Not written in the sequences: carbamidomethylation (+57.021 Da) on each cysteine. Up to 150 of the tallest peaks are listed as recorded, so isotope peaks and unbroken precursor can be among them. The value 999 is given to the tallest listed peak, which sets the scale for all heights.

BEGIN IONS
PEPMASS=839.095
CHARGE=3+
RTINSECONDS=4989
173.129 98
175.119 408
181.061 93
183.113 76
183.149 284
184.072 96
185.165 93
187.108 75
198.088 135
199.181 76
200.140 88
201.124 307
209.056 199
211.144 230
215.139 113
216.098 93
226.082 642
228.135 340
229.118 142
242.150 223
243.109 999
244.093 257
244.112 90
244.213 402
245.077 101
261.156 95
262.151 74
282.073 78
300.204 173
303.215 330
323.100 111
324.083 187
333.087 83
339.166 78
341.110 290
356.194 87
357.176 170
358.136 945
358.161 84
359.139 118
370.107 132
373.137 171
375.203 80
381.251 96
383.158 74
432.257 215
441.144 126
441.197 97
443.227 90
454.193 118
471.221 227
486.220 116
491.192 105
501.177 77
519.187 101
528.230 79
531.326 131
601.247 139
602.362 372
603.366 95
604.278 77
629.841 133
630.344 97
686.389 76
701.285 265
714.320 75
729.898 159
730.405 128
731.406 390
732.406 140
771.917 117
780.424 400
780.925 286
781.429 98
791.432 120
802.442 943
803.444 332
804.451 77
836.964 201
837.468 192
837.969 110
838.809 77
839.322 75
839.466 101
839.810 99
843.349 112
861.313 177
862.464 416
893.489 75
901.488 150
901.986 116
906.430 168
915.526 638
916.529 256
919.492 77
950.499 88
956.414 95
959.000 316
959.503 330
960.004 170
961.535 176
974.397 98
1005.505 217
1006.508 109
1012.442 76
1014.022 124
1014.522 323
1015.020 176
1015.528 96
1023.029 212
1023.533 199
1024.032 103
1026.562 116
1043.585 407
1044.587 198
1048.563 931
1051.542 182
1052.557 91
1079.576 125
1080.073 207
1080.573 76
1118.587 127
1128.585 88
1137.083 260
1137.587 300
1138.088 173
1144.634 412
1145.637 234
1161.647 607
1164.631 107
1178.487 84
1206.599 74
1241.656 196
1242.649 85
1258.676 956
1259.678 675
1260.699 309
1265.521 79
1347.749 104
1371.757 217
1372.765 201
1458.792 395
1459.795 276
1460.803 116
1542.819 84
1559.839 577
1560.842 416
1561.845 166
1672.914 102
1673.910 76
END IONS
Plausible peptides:
1. NQDLQDEITSINTQLAEAVEKR [0.99]
Modifications: none | Molecular formula: C104H175N31O41 | Calculated mass: 2514.2562 Da | Explained intensity: 71% | Source protein: Myosin heavy chain (EHI_140720, C4M3P4) | Protein's organism: Entamoeba histolytica | Measured neutral mass: 2514.263 Da
Ion assignments:
- y1, 175.119
- y2, 303.215
- y3, 432.257
- y4, 531.326
- y5, 602.362
- y6, 731.406
- y7, 802.442
- y8, 915.526
- y9, 1043.585
- y10, 1144.634
- y11, 1258.676
- y11++, 629.841
- y12, 1371.757
- y12++, 686.389
- y13, 1458.792
- y13++, 729.898
- y14, 1559.839
- y14++, 780.424
- y15, 1672.914
- y15++, 836.964
- y16++, 901.488
- y17++, 959.000
- y18++, 1023.029
- y19++, 1079.576
- y20++, 1137.083
- b2, 243.109
- b3, 358.136
- b4, 471.221
- b7, 843.349
- y9-NH3, 1026.562
- y11-NH3, 1241.656
- y14-NH3, 1542.819
- y14-NH3++, 771.917
- y18-H2O++, 1014.022
- y18-NH3++, 1014.522
- b2-NH3, 226.082
- b3-NH3, 341.110
- b4-NH3, 454.193
- a4, 443.227
- internal SI-CO, 173.129
- internal SI-H2O, 183.113
- internal NT-H2O, 198.088
- internal IN-CO, 200.140
- internal SI, 201.124
- internal IT, 215.139
- internal NT, 216.098
- internal IN, 228.135
- internal DL, 229.118
- internal LQ, 242.150
- internal QD, 244.093
- internal DE, 245.077
- internal QDL, 357.176
- internal DEI, 358.161
- internal QDE, 373.137
- internal LQDE, 486.220
- b2 isotope, 244.112
- b3 isotope, 359.139
- y5 isotope, 603.366
- y11++ isotope, 630.344
- y13++ isotope, 730.405
- y6 isotope, 732.406
- y14++ isotope, 780.925
- y14++ 2nd isotope, 781.429
- y7 isotope, 803.444
- y7 2nd isotope, 804.451
- y15++ isotope, 837.468
- y15++ 2nd isotope, 837.969
- y16++ isotope, 901.986
- y8 isotope, 916.529
- y17++ isotope, 959.503
- y17++ 2nd isotope, 960.004
- y18-NH3++ isotope, 1015.020
- y18-NH3++ 2nd isotope, 1015.528
- y18++ isotope, 1023.533
- y18++ 2nd isotope, 1024.032
- y9 isotope, 1044.587
- y19++ isotope, 1080.073
- y19++ 2nd isotope, 1080.573
- y20++ isotope, 1137.587
- y20++ 2nd isotope, 1138.088
- y10 isotope, 1145.637
- y11-NH3 isotope, 1242.649
- y11 isotope, 1259.678
- y12 isotope, 1372.765
- y13 isotope, 1459.795
- y13 2nd isotope, 1460.803
- y14 isotope, 1560.842
- y14 2nd isotope, 1561.845
- y15 isotope, 1673.910

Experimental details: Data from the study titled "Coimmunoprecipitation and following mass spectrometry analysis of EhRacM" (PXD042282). The sample material stems from Entamoeba histolytica HM-1:IMSS. Sample details: strain: HM-1:IMSS; material: trophozoites; genotype: HA-EhRacM overexpression; treatment: DSP crosslinking; medium: BIS medium; extract: anti-HA co-immunoprecipitation eluate. Peptides were produced with trypsin as the protease. Instrument = Orbitrap Fusion Lumos.